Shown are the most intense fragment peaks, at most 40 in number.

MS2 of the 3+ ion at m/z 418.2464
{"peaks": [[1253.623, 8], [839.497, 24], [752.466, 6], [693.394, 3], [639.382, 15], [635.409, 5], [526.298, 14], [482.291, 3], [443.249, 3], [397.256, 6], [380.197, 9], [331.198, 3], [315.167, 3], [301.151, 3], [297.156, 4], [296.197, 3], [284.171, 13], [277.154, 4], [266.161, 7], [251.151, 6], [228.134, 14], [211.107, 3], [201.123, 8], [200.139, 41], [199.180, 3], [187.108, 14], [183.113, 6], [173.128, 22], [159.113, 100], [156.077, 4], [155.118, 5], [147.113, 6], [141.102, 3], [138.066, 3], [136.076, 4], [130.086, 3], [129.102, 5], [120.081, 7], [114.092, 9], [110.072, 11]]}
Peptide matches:
  SVNLSLLELHK [99%]
Molecular formula: C56H97N15O17
Error: -1.0 ppm
Backbone bonds with an ion: 9 of 10
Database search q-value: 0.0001
Source protein: Ferritin (fth1b, Q66HX7)
Observed mass: 1251.717 Da
Order not fixed by the main ion series: S1-V2
Fragment ions: 159.113 a2, 200.139 int. NL-CO, 839.497 y7, 173.128 int. LS-CO, 639.382 y5, 526.298 y4, 228.134 int. NL, 187.108 b2, 284.171 y2, 110.072 imm H, 201.123 int. LS, 266.161 y2-H2O, 397.256 y3, 147.113 y1, 251.151 int. LH, 183.113 int. LS-H2O, 752.466 y6, 129.102 y1-H2O, 297.156 int. NLS-H2O, 443.249 int. SLLE, 130.086 y1-NH3, 301.151 b3, 315.167 int. NLS

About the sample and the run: The specimen is from Danio rerio. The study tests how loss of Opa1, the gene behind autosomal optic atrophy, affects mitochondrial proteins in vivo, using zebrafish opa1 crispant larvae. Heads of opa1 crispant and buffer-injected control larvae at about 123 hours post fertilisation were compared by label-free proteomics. Proteins were digested with trypsin. MS/MS acquired on Q Exactive. Processing: isotope clusters collapsed and converted to charge 1; other peaks left as measured.